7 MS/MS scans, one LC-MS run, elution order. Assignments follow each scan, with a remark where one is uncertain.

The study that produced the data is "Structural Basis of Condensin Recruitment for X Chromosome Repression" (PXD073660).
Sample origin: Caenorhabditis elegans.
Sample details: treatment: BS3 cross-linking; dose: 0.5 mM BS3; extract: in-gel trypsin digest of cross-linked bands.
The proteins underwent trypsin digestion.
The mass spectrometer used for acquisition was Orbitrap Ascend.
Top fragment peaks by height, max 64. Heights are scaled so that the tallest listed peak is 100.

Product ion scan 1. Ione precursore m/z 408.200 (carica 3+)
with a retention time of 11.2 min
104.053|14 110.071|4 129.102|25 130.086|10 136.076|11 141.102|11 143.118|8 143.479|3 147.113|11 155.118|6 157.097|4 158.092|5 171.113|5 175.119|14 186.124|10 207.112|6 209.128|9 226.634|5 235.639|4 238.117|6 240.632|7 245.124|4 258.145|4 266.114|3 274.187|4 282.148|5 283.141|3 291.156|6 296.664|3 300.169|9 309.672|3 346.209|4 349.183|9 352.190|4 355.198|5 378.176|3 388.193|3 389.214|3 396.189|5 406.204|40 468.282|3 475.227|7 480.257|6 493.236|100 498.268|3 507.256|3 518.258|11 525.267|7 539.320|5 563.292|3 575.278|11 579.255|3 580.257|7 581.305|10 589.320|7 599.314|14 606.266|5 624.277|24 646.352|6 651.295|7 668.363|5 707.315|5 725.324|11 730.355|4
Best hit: [Carbamidomethyl]-KNPTTMSGSSR
Conf.: about even
Alternative assignments: K[Carbamidomethyl]NPTTMSGSSR - about even
The fragments leave the site open.
Protein match: Condensin complex subunit 1 (dpy-28, Q9U2M1)
Position in protein: 1430-1440
Species: Caenorhabditis elegans
What each peak is, taking the likeliest candidate: 493.236 = y5; 406.204 = y4; 624.277 = y6; 175.119 = y1; 104.053 = M immonium; 599.314 = b5; 725.324 = y7; 581.305 = b5-H2O; 186.124 = b1; 349.183 = y3; 300.169 = b2; 240.632 = b4-H2O++; 475.227 = y5-H2O; 480.257 = b4-H2O; 291.156 = b5-H2O++; 238.117 = y5-H2O++; 606.266 = y6-H2O; 158.092 = y1-NH3; 707.315 = y7-H2O; 730.355 = b6; 245.124 = y2-NH3; 283.141 = b2-NH3; 498.268 = b4; 388.193 = y4-H2O

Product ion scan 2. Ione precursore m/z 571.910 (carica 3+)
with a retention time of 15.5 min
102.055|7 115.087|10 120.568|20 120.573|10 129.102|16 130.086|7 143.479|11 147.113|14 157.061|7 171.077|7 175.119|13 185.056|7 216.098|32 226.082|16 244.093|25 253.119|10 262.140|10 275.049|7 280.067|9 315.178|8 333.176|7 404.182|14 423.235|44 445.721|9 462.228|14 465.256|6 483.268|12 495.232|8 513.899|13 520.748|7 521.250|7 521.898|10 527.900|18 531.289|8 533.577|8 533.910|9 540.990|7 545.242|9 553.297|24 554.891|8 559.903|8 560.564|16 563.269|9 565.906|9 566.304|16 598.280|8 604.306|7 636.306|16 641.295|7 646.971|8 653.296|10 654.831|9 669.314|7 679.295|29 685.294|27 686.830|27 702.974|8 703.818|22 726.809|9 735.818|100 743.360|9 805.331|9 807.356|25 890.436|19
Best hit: NETGRPAT[Phospho]PTM[Oxidation]EADK
Conf.: highly likely
Alternative assignments: none
Bond coverage: 6 of 14
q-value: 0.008
Protein match: Condensin complex subunit dpy-26 (dpy-26, G5EGE9)
Position in protein: 1053-1067
Species: Caenorhabditis elegans
What each peak is: 735.818 = y13++; 216.098 = a2; 685.294 = y12++; 686.830 = y13-H3PO4++; 807.356 = y7; 244.093 = b2; 703.818 = y13-CH4SO++; 226.082 = b2-H2O; 129.102 = y1-H2O; 636.306 = y12-H3PO4++; 147.113 = y1; 404.182 = y7++; 262.140 = y2; 653.296 = y12-CH4SO++; 743.360 = y7-CH4SO; 565.906 = prec-H2O+++; 315.178 = int TGR; 130.086 = y1-NH3; 102.055 = E immonium; 333.176 = y3

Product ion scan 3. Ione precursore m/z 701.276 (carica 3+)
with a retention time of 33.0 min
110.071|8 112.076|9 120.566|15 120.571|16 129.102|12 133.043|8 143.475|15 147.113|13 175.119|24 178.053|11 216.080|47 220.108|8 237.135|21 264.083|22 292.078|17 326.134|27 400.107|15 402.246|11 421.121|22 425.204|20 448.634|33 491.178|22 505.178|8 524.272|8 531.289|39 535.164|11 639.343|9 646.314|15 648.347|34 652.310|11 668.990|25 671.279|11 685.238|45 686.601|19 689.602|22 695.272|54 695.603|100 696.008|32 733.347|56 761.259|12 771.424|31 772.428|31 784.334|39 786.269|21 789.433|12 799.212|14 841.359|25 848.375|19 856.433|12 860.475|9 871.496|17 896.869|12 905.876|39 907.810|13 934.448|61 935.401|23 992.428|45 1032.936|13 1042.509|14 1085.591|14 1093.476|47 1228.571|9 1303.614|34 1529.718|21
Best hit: C[Carbamidomethyl]MENPEPITGSDSDENLR and a calcium ion in place of two protons (+37.947 Da), position not fixed by the fragments
Conf.: highly likely
Alternative assignments: none
Protein match: Condensin complex subunit dpy-26 (dpy-26, G5EGE9)
Position in protein: 900-917
Species: Caenorhabditis elegans
What each peak is: 695.603 = prec-NH3+++; 733.347 = y6; 695.272 = prec-H2O+++; 1093.476 = y10; 992.428 = y9; 905.876 = y16++; 531.289 = y4; 784.334 = y14++; 1303.614 = y12; 841.359 = y15++; 175.119 = y1; 935.401 = y8; 264.083 = a2; 421.121 = b3; 848.375 = y7; 292.078 = b2; 646.314 = y5; 799.212 = b6; 896.869 = y16-H2O++; 535.164 = b4; 402.246 = y3; 652.310 = y12++; 133.043 = a1

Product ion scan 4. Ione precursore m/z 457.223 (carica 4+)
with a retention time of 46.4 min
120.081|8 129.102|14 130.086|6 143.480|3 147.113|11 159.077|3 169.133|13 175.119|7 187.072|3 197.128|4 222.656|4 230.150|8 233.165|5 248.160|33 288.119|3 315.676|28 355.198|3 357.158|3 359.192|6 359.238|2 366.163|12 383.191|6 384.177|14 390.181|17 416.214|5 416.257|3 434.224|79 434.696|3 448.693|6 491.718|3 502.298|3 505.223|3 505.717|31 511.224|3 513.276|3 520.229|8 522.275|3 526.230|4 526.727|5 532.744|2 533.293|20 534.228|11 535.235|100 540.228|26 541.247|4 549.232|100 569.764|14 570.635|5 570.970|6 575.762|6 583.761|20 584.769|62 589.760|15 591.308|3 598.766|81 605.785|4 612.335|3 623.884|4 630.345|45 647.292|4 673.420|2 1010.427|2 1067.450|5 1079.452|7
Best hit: SGQFPVIENSVPVGETK with a calcium ion in place of two protons (+37.947 Da); the site is not settled
Conf.: highly likely
Alternative assignments: none
Protein match: Condensin complex subunit capg-1 (capg-1, G5EFJ4)
Position in protein: 648-664
Species: Caenorhabditis elegans
What each peak is: 434.224 = y4; 630.345 = y6; 248.160 = y2; 315.676 = y6++; 533.293 = y5; 129.102 = y1-H2O; 169.133 = int PV-CO; 147.113 = y1; 230.150 = y2-H2O; 120.081 = F immonium; 1079.452 = b10-H2O; 130.086 = y1-NH3; 383.191 = int PVGE; 359.192 = y3-H2O; 416.214 = y4-H2O; 197.128 = int PV; 605.785 = y11++; 159.077 = int GE-CO; 288.119 = int GET; 187.072 = int GE; 612.335 = y6-H2O; 1010.427 = b9

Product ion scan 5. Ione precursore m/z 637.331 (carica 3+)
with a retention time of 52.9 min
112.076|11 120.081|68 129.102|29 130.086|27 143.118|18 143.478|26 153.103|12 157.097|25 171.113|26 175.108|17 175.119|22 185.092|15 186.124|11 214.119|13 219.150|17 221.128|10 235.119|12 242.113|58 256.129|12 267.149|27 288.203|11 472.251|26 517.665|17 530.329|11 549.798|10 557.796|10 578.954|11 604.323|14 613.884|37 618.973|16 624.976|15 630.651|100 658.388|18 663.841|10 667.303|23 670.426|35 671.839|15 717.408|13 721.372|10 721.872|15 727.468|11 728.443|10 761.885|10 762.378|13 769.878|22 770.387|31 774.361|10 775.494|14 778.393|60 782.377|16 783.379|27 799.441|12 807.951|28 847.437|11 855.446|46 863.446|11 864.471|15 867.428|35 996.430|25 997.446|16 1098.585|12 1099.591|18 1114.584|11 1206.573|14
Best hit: [Formyl]-GVGLNVNNPH[Oxidation]FLIMQGR
Conf.: less likely
Alternative assignments: [Formyl]-GVGLNVNNP[Oxidation]HFLIMQGR - less likely
The fragments leave the site open.
What each peak is, taking the likeliest candidate: 120.081 = F immonium; 778.393 = y13++; 242.113 = b3; 157.097 = a2; 769.878 = y13-NH3++; 175.119 = y1; 721.872 = y12++ M+1; 671.839 = y11++; 185.092 = b2; 864.471 = y7; 604.323 = y5; 717.408 = y6; 214.119 = a3; 1114.584 = y9; 863.446 = y15++; 721.372 = y12++; 557.796 = y9++

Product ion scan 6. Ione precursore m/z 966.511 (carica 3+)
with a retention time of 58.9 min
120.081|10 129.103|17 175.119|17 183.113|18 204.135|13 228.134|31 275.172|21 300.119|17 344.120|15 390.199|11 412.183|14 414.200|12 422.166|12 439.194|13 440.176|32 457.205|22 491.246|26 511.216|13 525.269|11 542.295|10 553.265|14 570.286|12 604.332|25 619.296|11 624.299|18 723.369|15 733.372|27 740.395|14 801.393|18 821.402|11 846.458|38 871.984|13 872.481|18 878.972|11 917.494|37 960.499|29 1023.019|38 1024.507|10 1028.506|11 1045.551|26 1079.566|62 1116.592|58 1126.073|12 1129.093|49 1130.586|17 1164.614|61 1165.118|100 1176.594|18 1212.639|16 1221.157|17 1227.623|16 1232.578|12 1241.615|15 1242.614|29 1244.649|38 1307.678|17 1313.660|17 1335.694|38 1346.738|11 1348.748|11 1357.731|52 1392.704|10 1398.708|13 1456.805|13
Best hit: LNGGDIAVLC[Carbamidomethyl]QDK[Carbamidomethyl]VLQAQALELTDAGK
Conf.: about even
Alternative assignments: LNGGDIAVLC[Carbamidomethyl]QD[Carbamidomethyl]KVLQAQALELTDAGK - less likely
The fragments leave the site open.
What each peak is, taking the likeliest candidate: 1165.118 = y21++ M+1; 1079.566 = y19++; 1164.614 = y21++; 1116.592 = y11; 1357.731 = y13; 1129.093 = y20++; 846.458 = y8; 1023.019 = y18++; 1244.649 = y12; 1335.694 = y25++; 917.494 = y9; 440.176 = b5-NH3; 228.134 = b2; 960.499 = prec-H2O+++; 733.372 = y7; 1045.551 = y10; 491.246 = y5; 604.332 = y6; 457.205 = b5; 275.172 = y3; 624.299 = b7-NH3; 1221.157 = y22++; 129.103 = y1-H2O; 1227.623 = y12-NH3; 1212.639 = y22-NH3++; 344.120 = int NGGD; 723.369 = b8-NH3; 553.265 = b6-NH3; 740.395 = b8; 204.135 = y2; 1456.805 = y14; 439.194 = b5-H2O; 570.286 = b6; 390.199 = y4; 878.972 = y16++; 542.295 = a6; 1392.704 = y26++

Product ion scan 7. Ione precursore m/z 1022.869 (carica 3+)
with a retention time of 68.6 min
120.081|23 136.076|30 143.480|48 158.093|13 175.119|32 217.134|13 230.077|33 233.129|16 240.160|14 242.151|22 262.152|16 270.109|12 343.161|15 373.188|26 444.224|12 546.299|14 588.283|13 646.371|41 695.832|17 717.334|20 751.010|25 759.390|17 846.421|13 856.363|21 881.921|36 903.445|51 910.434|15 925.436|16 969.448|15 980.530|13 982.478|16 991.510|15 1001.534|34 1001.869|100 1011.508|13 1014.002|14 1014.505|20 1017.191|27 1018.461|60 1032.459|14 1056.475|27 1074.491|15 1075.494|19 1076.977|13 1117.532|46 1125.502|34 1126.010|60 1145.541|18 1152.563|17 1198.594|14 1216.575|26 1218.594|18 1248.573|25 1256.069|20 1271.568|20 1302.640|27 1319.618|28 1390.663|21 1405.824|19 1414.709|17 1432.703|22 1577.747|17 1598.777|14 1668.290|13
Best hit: RRPIEANVINKLWM[Oxidation]IALDM[Oxidation]SHGINSR
Conf.: less likely
Alternative assignments: none
What each peak is: 175.119 = y1; 1017.191 = prec-NH3+++; 1216.575 = y11; 1145.541 = y10; 262.152 = y2; 546.299 = y5; 1032.459 = y9; 1598.777 = y14-CH4SO; 158.093 = y1-NH3